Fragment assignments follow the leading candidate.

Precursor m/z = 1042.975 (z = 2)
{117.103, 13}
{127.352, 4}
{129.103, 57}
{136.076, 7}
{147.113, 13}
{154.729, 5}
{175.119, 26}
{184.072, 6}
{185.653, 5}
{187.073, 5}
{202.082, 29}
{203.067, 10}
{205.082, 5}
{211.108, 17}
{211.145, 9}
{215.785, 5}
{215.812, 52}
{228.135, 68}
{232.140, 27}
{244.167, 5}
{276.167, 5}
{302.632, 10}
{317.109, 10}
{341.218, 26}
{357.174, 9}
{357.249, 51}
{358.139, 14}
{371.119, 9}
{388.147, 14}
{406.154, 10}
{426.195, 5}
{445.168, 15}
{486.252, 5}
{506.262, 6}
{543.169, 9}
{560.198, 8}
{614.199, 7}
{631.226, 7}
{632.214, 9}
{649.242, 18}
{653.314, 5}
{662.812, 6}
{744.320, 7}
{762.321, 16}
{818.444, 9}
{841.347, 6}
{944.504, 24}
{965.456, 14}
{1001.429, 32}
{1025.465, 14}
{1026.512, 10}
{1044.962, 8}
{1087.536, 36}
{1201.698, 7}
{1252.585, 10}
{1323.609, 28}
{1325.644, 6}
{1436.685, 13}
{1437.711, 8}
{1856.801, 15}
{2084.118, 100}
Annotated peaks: {"205.082": "y2", "406.154": "y4", "649.242": "y7", "762.321": "y8", "228.135": "b2", "341.218": "b3", "818.444": "b7", "1252.585": "b11", "1323.609": "b12", "1436.685": "b13", "187.073": "y2-H2O", "388.147": "y4-H2O", "631.226": "y7-H2O", "632.214": "y7-NH3", "744.320": "y8-H2O", "211.108": "b2-NH3", "653.314": "b12-H2O++", "317.109": "int. NSD", "357.174": "int. ALGD", "136.076": "Y immonium"}
Top hit: VQLADKYM(ox)SEAALGDANSDA
Estimated probability: 90%
Alternative assignments: none found
Modified residues: oxidation on M8
Chemical formula: C86H137N23O35S
Calculated mass: 2083.9368 Da
Intensity explained: 30%
Bond coverage: 8 of 19
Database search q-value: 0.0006
Measured neutral mass: 2083.935 Da
Cleavage: one end was not made by the enzyme
Stretches of unproven order: V1-Q2, A4-Y7, M8-A11, G14-A16, N17-S18, D19-A20

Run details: The analysed material came from Brachypodium distachyon. Sample conditions: material: leaf; health: healthy; extract: co-immunoprecipitation eluate, in-gel trypsin digest. Proteins were subjected to digestion with trypsin. Note that the instrument was Q Exactive HF. Note that fragments of known charge are reported as if singly charged.